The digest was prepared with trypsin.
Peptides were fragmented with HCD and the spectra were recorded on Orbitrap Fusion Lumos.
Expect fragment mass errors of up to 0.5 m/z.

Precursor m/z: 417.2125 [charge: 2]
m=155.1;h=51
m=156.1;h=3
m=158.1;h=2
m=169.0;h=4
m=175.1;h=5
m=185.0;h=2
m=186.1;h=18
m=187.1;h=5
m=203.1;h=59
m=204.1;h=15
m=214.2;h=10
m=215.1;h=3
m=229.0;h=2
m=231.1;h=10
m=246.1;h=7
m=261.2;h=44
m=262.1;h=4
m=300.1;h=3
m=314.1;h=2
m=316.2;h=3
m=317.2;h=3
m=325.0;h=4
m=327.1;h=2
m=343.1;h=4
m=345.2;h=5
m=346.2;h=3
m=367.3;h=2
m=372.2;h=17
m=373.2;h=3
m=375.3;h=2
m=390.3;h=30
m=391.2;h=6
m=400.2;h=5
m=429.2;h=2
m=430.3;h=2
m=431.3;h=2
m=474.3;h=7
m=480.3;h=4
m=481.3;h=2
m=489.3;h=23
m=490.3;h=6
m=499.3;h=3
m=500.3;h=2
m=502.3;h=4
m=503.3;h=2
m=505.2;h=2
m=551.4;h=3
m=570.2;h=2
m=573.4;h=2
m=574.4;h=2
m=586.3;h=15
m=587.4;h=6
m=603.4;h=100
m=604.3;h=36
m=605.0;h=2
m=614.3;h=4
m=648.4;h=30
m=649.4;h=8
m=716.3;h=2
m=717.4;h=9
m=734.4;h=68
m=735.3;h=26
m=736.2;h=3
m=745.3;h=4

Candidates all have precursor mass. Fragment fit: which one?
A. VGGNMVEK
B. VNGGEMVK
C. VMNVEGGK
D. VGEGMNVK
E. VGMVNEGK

C; VMNVEGGK. Series b and y, matched ions: 4 for A, 4 for B, 10 for C, 5 for D and 3 for E.

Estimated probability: 0.99
Fragment matches: {"y2-H2O": 186.1, "a2": 203.1, "b2-NH3": 214.2, "b2": 231.1, "y3": 261.2, "a3": 317.2, "b3-H2O": 327.1, "b3": 345.2, "y4-H2O": 372.2, "y4": 390.3, "y4 iso1": 391.2, "y5": 489.3, "y5 iso1": 490.3, "b5": 573.4, "y6-NH3": 586.3, "y6-NH3 iso1": 587.4, "y6": 603.4, "y6 iso1": 604.3, "y7-H2O": 716.3, "y7-NH3": 717.4, "y7": 734.4, "y7 iso1": 735.3}